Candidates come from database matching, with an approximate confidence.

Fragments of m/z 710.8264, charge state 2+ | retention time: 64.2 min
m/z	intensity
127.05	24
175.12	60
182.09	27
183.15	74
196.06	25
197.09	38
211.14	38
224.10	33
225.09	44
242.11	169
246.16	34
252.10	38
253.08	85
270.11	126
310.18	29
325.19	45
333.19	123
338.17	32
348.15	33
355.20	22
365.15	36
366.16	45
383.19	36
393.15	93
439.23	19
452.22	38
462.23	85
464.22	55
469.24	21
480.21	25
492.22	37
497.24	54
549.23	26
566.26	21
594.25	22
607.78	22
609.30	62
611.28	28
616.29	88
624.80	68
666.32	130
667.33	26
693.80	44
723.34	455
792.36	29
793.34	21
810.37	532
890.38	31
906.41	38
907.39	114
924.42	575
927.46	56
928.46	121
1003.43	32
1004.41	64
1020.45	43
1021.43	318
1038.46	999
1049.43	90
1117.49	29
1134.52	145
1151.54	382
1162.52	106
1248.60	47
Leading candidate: D(cam)PLNNSGGFESAR, 65% or (cam)-DPLNNSGGFESAR, 25%
Same sequence; the site is what is uncertain.
Protein: Sestrin-2 (SESN2, P58004); Neutral mass: 1419.638 Da
Fragment matches under the best match: y1 at 175.12 | int(PL-CO) at 183.15 | int(PL) at 211.14 | a2 at 242.11 | y2 at 246.16 | b2-H2O at 252.10 | b2 at 270.11 | int(PLN) at 325.19 | y3 at 333.19 | a3 at 355.20 | b3 at 383.19 | int(PLNN) at 439.23 | y4 at 462.23 | a4 at 469.24 | b4-NH3 at 480.21 | b4 at 497.24 | b5-NH3 at 594.25 | y5 at 609.30 | b5 at 611.28 | y12-NH3 2+ at 616.29 | y12 2+ at 624.80 | y6 at 666.32 | y7 at 723.34 | y8-H2O at 792.36 | y8-NH3 at 793.34 | y8 at 810.37 | y9-H2O at 906.41 | y9-NH3 at 907.39 | y9 at 924.42 | y10-H2O at 1020.45 | y10-NH3 at 1021.43 | y10 at 1038.46 | y11-NH3 at 1134.52 | y11 at 1151.54 | y12 at 1248.60

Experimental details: The sample material stems from Homo sapiens. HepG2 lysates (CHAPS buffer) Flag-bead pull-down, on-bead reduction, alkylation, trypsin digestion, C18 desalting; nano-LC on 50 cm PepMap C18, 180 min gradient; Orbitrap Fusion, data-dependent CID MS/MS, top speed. Enzymatic digestion was performed using trypsin. Peptides were fragmented with HCD and the spectra were recorded on Orbitrap Fusion.